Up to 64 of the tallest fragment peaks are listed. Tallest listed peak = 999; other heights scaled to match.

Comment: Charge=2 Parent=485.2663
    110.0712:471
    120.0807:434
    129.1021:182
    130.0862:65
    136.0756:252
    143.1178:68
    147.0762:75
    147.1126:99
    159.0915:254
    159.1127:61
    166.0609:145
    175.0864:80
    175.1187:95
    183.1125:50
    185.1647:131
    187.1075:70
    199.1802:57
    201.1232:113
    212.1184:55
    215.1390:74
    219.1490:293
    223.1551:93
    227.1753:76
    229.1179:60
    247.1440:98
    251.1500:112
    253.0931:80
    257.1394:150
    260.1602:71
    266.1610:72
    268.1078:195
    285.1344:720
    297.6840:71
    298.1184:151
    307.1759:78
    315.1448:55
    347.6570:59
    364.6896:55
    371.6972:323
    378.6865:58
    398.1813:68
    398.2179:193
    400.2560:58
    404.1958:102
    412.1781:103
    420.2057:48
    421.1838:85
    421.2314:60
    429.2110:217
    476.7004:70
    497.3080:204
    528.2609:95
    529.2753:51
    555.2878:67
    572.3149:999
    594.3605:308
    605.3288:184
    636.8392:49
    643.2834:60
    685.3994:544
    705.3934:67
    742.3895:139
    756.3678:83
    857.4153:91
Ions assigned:
y1: 175.1187
y5: 572.3149
y6: 685.3994
b2: 285.1344
b3: 398.2179
y5-17: 555.2878
a2: 257.1394
immonium H: 110.0712
immonium F: 120.0807
Peptide: FHLPVNSR
Est. probability: 0.35
Measured neutral mass: 968.518 Da

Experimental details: Species sampled: Bos taurus. Sample conditions: material: rod outer segment membranes. The digest was prepared with trypsin. The peptide ions were fragmented by HCD; the mass spectrometer was Orbitrap Exploris 480.